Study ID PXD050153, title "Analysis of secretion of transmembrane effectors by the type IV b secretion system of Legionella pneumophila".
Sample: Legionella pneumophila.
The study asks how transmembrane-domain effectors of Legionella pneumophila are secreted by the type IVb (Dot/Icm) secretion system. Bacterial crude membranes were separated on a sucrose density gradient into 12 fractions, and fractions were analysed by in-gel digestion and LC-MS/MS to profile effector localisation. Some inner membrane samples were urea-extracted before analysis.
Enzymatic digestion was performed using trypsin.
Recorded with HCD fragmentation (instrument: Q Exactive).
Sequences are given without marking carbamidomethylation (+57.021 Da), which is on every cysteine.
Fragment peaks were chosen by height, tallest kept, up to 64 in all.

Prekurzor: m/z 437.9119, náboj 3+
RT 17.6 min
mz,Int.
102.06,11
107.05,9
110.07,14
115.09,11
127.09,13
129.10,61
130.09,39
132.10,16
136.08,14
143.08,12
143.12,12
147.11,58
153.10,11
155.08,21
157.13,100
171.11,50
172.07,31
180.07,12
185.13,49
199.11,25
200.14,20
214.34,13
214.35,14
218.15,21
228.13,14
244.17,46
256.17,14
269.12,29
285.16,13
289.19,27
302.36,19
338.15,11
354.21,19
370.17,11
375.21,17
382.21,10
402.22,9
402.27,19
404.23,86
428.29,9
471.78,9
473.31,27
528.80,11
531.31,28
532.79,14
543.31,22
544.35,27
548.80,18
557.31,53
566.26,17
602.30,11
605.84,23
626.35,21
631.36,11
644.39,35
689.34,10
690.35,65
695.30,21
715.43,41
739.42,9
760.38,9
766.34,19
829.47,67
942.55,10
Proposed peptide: TPGNINAIRPMK (99%)
Mods: none
Calculated monoisotopic mass: 1310.7129 Da
Share of listed intensity explained: 45%
Backbone bonds with an ion: 10 of 11
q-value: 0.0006
Fragment ions:
- y(1)-H2O, 129.10
- y(1)-NH3, 130.09
- y(1), 147.11
- a(2), 171.11
- b(2), 199.11
- a(3), 228.13
- internal PGN, 269.12
- internal GNI, 285.16
- b(4), 370.17
- y(3), 375.21
- internal PGNI, 382.21
- y(11)(3+), 404.23
- y(8)(2+), 471.78
- y(9)(2+), 528.80
- y(4), 531.31
- y(10)-NH3(2+), 548.80
- y(10)(2+), 557.31
- y(11)(2+), 605.84
- y(5), 644.39
- y(6), 715.43
- y(7), 829.47
- y(8), 942.55
Looks chimeric with: AEHLDEAAALAAK/3 at m/z 437.23, with y(2) 218.15, y(3) 289.19, b(3) 338.15, y(4) 402.27, y(5) 473.31, y(6) 544.35, b(5) 566.26, b(6) 695.30, b(7) 766.34